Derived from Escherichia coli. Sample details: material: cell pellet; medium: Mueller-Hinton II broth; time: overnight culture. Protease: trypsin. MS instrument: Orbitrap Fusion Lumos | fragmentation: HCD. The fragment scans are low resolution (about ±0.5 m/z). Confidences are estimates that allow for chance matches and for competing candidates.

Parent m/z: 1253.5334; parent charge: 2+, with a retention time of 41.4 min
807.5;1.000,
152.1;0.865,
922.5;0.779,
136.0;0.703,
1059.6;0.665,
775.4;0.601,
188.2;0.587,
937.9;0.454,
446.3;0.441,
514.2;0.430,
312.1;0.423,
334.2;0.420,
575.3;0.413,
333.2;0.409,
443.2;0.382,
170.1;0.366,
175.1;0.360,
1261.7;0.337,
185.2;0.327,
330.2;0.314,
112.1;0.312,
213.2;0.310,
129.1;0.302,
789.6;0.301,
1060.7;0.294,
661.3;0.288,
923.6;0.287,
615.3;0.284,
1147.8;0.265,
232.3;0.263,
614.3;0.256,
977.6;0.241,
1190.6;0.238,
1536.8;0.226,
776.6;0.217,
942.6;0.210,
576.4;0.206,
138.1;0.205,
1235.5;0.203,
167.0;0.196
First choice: VLSC[Carbamidomethyl]GN[Deamidated]GGSHC[Carbamidomethyl]DAMHFAEELTGR, very likely, 95%
Mods: carbamidomethylation on C4, deamidation on N6 and carbamidomethylation on C11
Molecular formula: C101H156N32O37S3
Calculated mass: 2505.0471 Da
Error: +2.0 ppm
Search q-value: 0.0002
Protein match: Phosphoheptose isomerase (gmhA, P63225)
Location: 47-69
Species: Escherichia coli
Residues the ladder does not order: V1-L2, S3-N6, G7-H10, C11-D12, A17-E18
Assigned peaks: 175.1 is y1, 185.2 is a2, 213.2 is b2, 232.3 is y2, 333.2 is y3, 446.3 is y4, 575.3 is y5, 576.4 is y5 M+1, 614.3 is b6-H2O, 615.3 is b6-NH3, 661.3 is a7, 775.4 is y7, 776.6 is y7 M+1, 922.5 is y8, 923.6 is y8 M+1, 937.9 is y17(2+), 1059.6 is y9, 1060.7 is y9 M+1, 1147.8 is y21(2+), 1190.6 is y10, 1261.7 is y11, 1536.8 is y13